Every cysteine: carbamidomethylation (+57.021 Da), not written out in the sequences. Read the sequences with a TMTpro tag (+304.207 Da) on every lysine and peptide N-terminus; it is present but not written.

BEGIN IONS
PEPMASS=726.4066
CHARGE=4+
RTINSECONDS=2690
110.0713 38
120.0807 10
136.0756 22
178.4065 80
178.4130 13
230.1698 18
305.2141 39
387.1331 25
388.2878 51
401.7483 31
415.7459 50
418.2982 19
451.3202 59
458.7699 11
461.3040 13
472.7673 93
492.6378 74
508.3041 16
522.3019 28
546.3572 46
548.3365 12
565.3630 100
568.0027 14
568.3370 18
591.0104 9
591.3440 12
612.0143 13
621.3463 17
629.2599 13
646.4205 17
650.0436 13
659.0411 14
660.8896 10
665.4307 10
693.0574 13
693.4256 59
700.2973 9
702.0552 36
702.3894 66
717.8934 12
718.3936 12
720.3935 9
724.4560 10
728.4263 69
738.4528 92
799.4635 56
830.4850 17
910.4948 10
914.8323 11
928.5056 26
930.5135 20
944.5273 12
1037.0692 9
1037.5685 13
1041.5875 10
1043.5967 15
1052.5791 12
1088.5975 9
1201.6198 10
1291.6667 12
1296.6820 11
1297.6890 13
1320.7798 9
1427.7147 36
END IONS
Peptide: LQFHNVKPECLEAYNK
Confidence: confident
Modified residues: only the fixed ones | Molecular formula: C113[13C]21H211N27[15N]6O35S | Theoretical neutral mass: 2901.5993 Da | Protein match: Protein NipSnap homolog 2 (NIPSNAP2, O75323) | Position in protein: 76-91
Ions assigned: 110.0713 (immonium H); 120.0807 (immonium F); 136.0756 (immonium Y); 305.2141 (whole tag); 387.1331 (PEC internal); 415.7459 (b4++); 418.2982 (b1); 451.3202 (y1); 472.7673 (b5++); 492.6378 (b7+++); 522.3019 (b6++); 546.3572 (b2); 548.3365 (y2-NH3); 565.3630 (y2); 568.0027 (b9+++); 568.3370 (b9+++ isotope); 621.3463 (b10+++); 629.2599 (PECLE internal); 646.4205 (NVK internal); 659.0411 (b11+++); 665.4307 (a3); 693.4256 (b3); 700.2973 (PECLEA internal); 702.0552 (b12+++); 702.3894 (b12+++ isotope); 728.4263 (y3); 738.4528 (b7++); 799.4635 (y4); 830.4850 (b4); 910.4948 (y5-H2O); 928.5056 (y5); 930.5135 (y10++); 944.5273 (b5); 1037.0692 (y12++); 1037.5685 (y12++ isotope); 1041.5875 (y6); 1043.5967 (b6); 1052.5791 (b12++); 1201.6198 (y7); 1427.7147 (y9)

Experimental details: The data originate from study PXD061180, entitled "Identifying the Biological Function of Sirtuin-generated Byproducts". In terms of species, the sample is from Homo sapiens. The proteins had been digested by trypsin. The instrument was Orbitrap Fusion Lumos, and the fragmentation method was HCD.